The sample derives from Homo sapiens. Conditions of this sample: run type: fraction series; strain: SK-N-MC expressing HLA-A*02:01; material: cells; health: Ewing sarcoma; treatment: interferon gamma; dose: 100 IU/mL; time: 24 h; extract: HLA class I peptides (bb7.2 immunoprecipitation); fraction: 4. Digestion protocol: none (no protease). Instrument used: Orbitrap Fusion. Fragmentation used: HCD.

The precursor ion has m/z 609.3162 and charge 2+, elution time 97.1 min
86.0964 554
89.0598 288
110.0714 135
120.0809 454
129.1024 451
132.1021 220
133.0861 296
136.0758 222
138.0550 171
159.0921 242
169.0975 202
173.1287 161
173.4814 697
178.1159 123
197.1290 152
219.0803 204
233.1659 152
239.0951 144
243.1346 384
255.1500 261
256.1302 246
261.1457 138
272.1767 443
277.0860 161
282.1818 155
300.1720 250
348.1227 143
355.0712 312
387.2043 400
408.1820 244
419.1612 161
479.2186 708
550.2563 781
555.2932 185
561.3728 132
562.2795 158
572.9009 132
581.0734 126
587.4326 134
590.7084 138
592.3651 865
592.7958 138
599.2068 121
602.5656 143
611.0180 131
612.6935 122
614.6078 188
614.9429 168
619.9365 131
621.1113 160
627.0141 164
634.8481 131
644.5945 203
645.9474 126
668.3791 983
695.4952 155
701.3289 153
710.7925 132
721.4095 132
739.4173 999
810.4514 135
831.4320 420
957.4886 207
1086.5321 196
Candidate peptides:
- WLSPALAAM(ox)EL - firm
PTMs: oxidation on M9; Share of listed intensity explained: 52%; Organism: Homo sapiens; Order not fixed by the main ion series: W1-L2, P4-A5
Ions assigned: 86.10 [imm(L/I)]; 132.10 [y1]; 159.09 [imm(W)]; 169.10 [internal PA]; 219.08 [internal AM(ox)]; 243.13 [y2-18]; 256.13 [internal SPA]; 261.15 [y2]; 272.18 [a2]; 277.09 [internal M(ox)E]; 282.18 [internal PAL]; 300.17 [b2]; 348.12 [internal AM(ox)E]; 387.20 [b3]; 408.18 [y3]; 419.16 [internal AAM(ox)E]; 479.22 [y4]; 550.26 [y5]; 555.29 [b5]; 668.38 [b6]; 721.41 [b7-18]; 739.42 [b7]; 810.45 [b8]; 831.43 [y8]; 957.49 [b9]; 1086.53 [b10]